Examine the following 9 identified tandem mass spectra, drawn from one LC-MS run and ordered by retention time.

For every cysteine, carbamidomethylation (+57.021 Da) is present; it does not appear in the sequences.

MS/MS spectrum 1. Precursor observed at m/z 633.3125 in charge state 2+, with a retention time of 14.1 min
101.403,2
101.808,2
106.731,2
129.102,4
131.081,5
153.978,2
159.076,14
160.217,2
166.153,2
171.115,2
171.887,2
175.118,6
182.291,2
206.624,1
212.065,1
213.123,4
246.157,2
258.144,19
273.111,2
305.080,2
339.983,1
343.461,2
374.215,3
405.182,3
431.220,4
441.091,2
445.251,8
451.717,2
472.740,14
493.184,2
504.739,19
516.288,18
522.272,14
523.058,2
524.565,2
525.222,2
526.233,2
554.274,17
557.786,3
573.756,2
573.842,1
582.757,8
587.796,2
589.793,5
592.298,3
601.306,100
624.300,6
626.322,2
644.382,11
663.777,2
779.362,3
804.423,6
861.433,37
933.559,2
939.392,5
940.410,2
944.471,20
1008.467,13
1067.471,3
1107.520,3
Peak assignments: y1 +R = 175.118, y2 +A = 246.157, y4 +GA = 374.215, y5 +A = 445.251, y6 +A = 516.288, y7 +K = 644.382, y8 +C = 804.423, y9 +G = 861.433, y9^2 = 431.220, y10 +M(ox) = 1008.467, y10^2 = 504.739, y11^2 +V = 554.274, y12^2 +A = 589.793, b2 +SA = 159.076, b3 +V = 258.144, b4 +M(ox) = 405.182, y10-CH4SO = 944.471, y10-CH4SO^2 = 472.740, y11-CH4SO^2 = 522.272, a2 = 131.081, precursor-CH4SO^2 = 601.306, precursor-H2O^2 = 624.300, AV internal = 171.115
Best match: SAVM(ox)GCKAAGAAR (90%)

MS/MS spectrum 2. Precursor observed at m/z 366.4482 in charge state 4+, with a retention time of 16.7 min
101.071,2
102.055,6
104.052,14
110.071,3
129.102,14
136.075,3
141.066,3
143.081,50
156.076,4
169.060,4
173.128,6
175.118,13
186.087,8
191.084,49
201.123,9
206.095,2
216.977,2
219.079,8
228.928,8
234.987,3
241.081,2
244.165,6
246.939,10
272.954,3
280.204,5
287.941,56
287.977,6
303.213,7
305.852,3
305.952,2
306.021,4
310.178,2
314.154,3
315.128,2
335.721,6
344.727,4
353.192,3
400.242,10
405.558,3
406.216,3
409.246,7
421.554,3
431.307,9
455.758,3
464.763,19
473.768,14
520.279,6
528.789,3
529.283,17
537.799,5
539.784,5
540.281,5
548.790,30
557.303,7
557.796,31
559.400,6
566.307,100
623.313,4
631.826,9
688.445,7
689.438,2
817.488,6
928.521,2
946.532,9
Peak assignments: y1 +R = 175.118, y2 +K = 303.213, y3 +K = 431.307, y4 +K = 559.400, y4^2 = 280.204, y5 +E = 688.445, y5^2 = 344.727, y6 +E = 817.488, y6^2 = 409.246, y7 +E = 946.532, y7^2 = 473.768, y8^2 +Q = 537.799, y9^2 +G = 566.307, y10^2 +M = 631.826, y10^3 = 421.554, b2 +IS = 201.123, y5-H2O^2 = 335.721, y6-H2O^2 = 400.242, y7-H2O = 928.521, y7-H2O^2 = 464.763, y8-H2O^2 = 528.789, y8-NH3^2 = 529.283, y9-H2O^2 = 557.303, y9-NH3^2 = 557.796, y10-NH3^2 = 623.313, b3-H2O = 314.154, a2 = 173.128, GQ internal = 186.087, SM-CO internal = 191.084, SM internal = 219.079, GQE internal = 315.128, imm(Q) = 101.071, imm(E) = 102.055, imm(M) = 104.052
Best match: ISMGQEEEKKKR (99%)

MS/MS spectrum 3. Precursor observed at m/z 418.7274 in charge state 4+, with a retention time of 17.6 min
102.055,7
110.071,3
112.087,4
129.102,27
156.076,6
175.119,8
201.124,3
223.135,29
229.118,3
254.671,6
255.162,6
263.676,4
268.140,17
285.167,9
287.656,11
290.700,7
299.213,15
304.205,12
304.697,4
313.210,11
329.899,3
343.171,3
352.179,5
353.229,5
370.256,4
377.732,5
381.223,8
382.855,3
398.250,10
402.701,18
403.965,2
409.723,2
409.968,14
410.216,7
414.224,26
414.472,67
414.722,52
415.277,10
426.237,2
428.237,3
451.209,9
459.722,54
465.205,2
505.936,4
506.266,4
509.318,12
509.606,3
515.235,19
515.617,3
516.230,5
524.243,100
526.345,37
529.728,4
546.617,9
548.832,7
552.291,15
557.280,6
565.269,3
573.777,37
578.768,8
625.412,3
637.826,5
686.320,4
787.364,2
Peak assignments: y1 +R = 175.119, y3^2 +NR = 223.135, y4^2 +E = 287.656, y5^2 +E = 352.179, y6^2 +T = 402.701, y7^2 +N = 459.722, y8^2 +E = 524.243, y9^2 +V = 573.777, y9^3 = 382.855, y10^2 +K = 637.826, b2 +QR = 285.167, b3 +I = 398.250, b4 +K = 526.345, b4^2 = 263.676, b5 +V = 625.412, b5^2 = 313.210, b6^2 +E = 377.732, y3-NH3 = 428.237, y4-NH3 = 557.280, y5-NH3 = 686.320, y5-H2O^2 = 343.171, y6-NH3 = 787.364, y7-NH3^2 = 451.209, y8-H2O^2 = 515.235, y9-NH3^2 = 565.269, b2-NH3 = 268.140, b3-NH3 = 381.223, b4-NH3 = 509.318, b4-H2O^2 = 254.671, b4-NH3^2 = 255.162, b5-H2O^2 = 304.205, b5-NH3^2 = 304.697, b7-NH3^2 = 426.237, a3 = 370.256, precursor-H2O^4 = 414.224, precursor-NH3^4 = 414.472, VE-CO internal = 201.124, VE internal = 229.118, imm(E) = 102.055, imm(R-NH3) = 112.087, precursor-NH3^4 isotope = 414.722
Best match: QRIKVENTEENRR (99%)

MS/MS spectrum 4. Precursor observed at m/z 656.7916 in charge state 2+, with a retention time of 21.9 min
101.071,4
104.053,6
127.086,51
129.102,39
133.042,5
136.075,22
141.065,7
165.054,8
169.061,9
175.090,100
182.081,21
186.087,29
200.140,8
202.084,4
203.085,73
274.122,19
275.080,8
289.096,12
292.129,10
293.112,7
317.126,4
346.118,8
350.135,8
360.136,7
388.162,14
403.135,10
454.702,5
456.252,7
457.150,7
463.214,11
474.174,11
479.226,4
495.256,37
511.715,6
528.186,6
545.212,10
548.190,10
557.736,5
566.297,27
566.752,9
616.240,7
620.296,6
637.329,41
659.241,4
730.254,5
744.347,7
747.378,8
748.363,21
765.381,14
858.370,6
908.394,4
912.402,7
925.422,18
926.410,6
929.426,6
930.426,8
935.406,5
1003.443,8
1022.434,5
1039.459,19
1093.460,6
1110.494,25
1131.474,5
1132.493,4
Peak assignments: y1 +Y = 182.081, y4 +KGQ = 495.256, y5 +A = 566.297, y6 +A = 637.329, y7 +Q = 765.381, y8 +C = 925.422, y8^2 = 463.214, y9 +N = 1039.459, y10 +A = 1110.494, b2 +AM = 203.085, b3 +A = 274.122, b4 +N = 388.162, b5 +C = 548.190, b10 = 1003.443, y2-H2O = 292.129, y2-NH3 = 293.112, y3-NH3 = 350.135, y6-NH3 = 620.296, y7-NH3 = 748.363, y8-NH3 = 908.394, y8-NH3^2 = 454.702, y9-NH3 = 1022.434, y9-NH3^2 = 511.715, y10-NH3 = 1093.460, b11-NH3^2 = 557.736, a2 = 175.090, AN internal = 186.087, AK internal = 200.140, NC internal = 275.080, CQ internal = 289.096, MAN internal = 317.126, ANC internal = 346.118, CQA internal = 360.136, NCQ internal = 403.135, ANCQ internal = 474.174, imm(Q) = 101.071, imm(M) = 104.053, imm(C(cam)) = 133.042, imm(Y) = 136.075
Best match: AMANCQAAKGQY (99%)

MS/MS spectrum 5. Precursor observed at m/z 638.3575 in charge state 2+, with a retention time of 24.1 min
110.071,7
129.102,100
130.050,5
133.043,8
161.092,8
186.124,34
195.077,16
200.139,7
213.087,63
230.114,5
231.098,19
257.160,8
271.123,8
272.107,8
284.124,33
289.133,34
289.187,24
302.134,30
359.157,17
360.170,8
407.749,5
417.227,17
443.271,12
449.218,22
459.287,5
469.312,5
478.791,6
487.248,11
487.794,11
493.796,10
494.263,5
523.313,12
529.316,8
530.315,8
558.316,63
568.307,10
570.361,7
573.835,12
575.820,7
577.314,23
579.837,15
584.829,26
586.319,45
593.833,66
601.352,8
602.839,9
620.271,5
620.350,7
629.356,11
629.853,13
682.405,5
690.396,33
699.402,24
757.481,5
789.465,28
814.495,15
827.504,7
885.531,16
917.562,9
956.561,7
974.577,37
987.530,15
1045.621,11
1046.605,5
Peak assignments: y2 +AA = 161.092, y3 +K = 289.187, y4 +C = 449.218, y5 +K = 577.314, y6 +I = 690.396, y7 +V = 789.465, y8 +K = 917.562, y8^2 = 459.287, y9 +G = 974.577, y9^2 = 487.794, y10 +A = 1045.621, y10^2 = 523.313, y11^2 +T = 573.835, b1 +(ac)-S = 130.050, b2 +T = 231.098, b3 +A = 302.134, b4 +G = 359.157, b5 +K = 487.248, b6 +V = 586.319, b7 +I = 699.402, b8 +K = 827.504, b9 +C = 987.530, b9^2 = 494.263, b10^2 +K = 558.316, b11^2 +A = 593.833, b2-H2O = 213.087, b3-H2O = 284.124, b6-H2O = 568.307, b11-H2O^2 = 584.829, precursor-H2O^2 = 629.356, GK internal = 186.124, KA internal = 200.139, TAG internal = 230.114, AGK internal = 257.160, KC internal = 289.133, CKA internal = 360.170, KCK internal = 417.227, IKCK internal = 530.315, imm(C(cam)) = 133.043, precursor-H2O^2 isotope = 629.853
Best match: (ac)-STAGKVIKCKAA (99%)

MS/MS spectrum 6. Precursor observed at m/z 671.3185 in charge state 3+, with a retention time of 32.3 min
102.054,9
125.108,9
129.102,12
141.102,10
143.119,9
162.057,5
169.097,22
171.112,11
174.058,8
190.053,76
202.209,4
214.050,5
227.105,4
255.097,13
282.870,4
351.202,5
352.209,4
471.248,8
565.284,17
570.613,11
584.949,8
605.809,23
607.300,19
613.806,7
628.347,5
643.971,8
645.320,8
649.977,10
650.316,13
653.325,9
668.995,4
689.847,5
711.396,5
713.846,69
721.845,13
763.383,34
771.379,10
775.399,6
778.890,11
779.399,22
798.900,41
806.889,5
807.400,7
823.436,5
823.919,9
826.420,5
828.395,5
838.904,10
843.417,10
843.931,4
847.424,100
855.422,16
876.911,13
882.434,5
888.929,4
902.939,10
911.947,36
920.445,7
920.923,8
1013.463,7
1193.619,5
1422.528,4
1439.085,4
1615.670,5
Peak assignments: y6 = 711.396, y7 +D = 826.420, y10^2 +PMR = 605.809, y12^2 +SE = 713.846, y13^2 +V = 763.383, y14^2 +A = 798.900, y15^2 +P = 847.424, y15^3 = 565.284, y16^2 +E = 911.947, b1 +(ac)-M(ox) = 190.053, y15-NH3^2 = 838.904, y16-H2O^2 = 902.939, b2-CH4SO = 255.097, a1 = 162.057, PA-CO internal = 141.102, AV-CO internal = 143.119, PA internal = 169.097, AV internal = 171.112, imm(E) = 102.054
Best match: (ac)-M(ox)EPAVSEPMRDQVARTH (99%)

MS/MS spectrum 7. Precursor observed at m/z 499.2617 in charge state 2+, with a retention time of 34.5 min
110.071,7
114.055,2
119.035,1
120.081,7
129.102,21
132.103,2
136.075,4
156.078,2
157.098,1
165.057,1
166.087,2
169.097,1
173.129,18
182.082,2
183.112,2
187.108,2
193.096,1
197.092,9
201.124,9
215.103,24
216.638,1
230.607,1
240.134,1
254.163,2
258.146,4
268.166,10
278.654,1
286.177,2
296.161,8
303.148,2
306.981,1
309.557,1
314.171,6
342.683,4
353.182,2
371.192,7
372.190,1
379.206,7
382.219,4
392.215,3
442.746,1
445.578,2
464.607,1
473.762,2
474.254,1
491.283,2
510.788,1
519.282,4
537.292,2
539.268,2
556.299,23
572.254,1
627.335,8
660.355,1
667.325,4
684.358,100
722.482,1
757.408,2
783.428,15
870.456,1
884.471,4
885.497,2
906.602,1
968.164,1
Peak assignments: y1 +F = 166.087, y2 +H = 303.148, y4 +PR = 556.299, y4^2 = 278.654, y5 +A = 627.335, y6 +G = 684.358, y6^2 = 342.683, y7 +V = 783.428, y7^2 = 392.215, y8 +T = 884.471, y8^2 = 442.746, b1 +(ac)-A = 114.055, b2 +T = 215.103, b3 +V = 314.171, b4 +G = 371.192, y4-NH3 = 539.268, y6-NH3 = 667.325, b2-H2O = 197.092, b3-H2O = 296.161, b4-H2O = 353.182, a2 = 187.108, a3 = 286.177, VG-CO internal = 129.102, VG internal = 157.098, AP internal = 169.097, TV-CO internal = 173.129, TV-H2O internal = 183.112, TV internal = 201.124, TVG-H2O internal = 240.134, PR internal = 254.163, TVG internal = 258.146, GAPR internal = 382.219, imm(H) = 110.071, imm(F) = 120.081
Best match: (ac)-ATVGAPRHF (99%)

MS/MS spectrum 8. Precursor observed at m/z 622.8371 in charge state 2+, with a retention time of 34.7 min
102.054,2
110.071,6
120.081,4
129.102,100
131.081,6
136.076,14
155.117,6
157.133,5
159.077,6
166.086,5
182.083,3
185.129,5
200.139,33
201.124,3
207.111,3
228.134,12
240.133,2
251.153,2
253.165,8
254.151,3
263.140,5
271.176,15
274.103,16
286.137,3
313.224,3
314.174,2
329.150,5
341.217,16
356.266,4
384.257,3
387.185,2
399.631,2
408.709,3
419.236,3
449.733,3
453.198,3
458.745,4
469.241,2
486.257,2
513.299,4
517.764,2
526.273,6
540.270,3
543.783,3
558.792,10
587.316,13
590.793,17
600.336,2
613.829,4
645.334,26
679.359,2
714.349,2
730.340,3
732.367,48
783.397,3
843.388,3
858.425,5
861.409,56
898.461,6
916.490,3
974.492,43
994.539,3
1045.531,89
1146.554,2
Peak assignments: y1 +F = 166.086, y2 +P = 263.140, y3 +R = 419.236, y5 +PE = 645.334, y6 +S = 732.367, y7 +E = 861.409, y8 +L = 974.492, y9 +A = 1045.531, y10^2 +K = 587.316, b2 +AK = 200.139, b3 +A = 271.176, b4 +L = 384.257, b5 +E = 513.299, b6 +S = 600.336, b3-H2O = 253.165, b3-NH3 = 254.151, a4 = 356.266, precursor-H2O^2 = 613.829, AL-CO internal = 157.133, AL internal = 185.129, KAL internal = 313.224, imm(E) = 102.054, imm(F) = 120.081
Best match: AKALESPERPF (90%)

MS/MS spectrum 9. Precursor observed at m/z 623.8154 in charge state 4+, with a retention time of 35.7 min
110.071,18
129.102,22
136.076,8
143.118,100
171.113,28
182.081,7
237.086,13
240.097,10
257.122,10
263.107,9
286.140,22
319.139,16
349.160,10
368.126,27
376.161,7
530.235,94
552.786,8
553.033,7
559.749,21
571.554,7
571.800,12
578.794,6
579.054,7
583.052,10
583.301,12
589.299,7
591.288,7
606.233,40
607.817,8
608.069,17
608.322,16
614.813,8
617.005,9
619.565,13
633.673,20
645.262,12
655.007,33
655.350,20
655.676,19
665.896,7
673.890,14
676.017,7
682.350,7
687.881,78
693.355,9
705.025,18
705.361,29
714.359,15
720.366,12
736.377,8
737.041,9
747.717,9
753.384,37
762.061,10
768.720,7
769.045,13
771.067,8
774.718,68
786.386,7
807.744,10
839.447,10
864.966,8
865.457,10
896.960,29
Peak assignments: y1 +Y = 182.081, y2 +H = 319.139, y3 +G = 376.161, y5 +PG = 530.235, y6 +D = 645.262, y10^2 = 559.749, y20^3 = 736.377, y21^3 +D = 774.718, y22^3 +V = 807.744, b2 +AV = 171.113, b3 +D = 286.140, b13^2 = 687.881, b18^3 = 655.007, b22^3 = 771.067, a2 = 143.118, precursor-CH4SO^4 = 607.817, precursor-NH3^4 = 619.565, PGGH internal = 349.160, imm(H) = 110.071, imm(Y) = 136.076, precursor-CH4SO^4 isotope = 608.069, precursor-CH4SO^4 2nd isotope = 608.322
Best match: AVDIGERIGARVHPM(ox)TKDPGGHY (90%)

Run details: The material is from Homo sapiens. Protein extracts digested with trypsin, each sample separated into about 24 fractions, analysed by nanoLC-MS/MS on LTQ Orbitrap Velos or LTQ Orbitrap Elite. Method used for fragmentation: HCD.